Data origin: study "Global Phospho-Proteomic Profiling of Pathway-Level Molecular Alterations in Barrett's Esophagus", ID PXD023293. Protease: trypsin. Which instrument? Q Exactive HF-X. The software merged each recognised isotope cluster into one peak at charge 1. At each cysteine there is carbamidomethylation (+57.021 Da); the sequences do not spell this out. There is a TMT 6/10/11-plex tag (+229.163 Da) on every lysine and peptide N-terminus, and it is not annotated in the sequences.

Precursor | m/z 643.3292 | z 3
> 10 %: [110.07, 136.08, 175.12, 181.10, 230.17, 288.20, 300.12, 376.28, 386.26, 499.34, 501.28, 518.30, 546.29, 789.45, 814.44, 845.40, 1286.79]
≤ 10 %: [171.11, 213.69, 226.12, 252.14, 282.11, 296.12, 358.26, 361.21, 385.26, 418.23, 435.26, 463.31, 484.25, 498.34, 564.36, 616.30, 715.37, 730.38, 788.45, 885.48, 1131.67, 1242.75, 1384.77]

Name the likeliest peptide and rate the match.
1. MGQPSDPTAVVDPQTR, 99%

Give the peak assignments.
m/z 501.28: y4
m/z 845.40: b6
m/z 546.29: b3
m/z 230.17: cleaved tag
m/z 175.12: y1
m/z 518.30: a3
m/z 300.12: internal-PSD
m/z 814.44: y7
m/z 715.37: y6
m/z 282.11: internal-PSD-H2O
m/z 418.23: b2
m/z 484.25: y4-NH3
m/z 226.12: internal-QP
m/z 171.11: internal-AV
m/z 885.48: y8
m/z 616.30: y5
m/z 730.38: b5
m/z 361.21: b1

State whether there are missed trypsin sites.
No site was missed.

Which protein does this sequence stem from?
Choline dehydrogenase, mitochondrial (CHDH, Q8NE62), residues 518 to 533.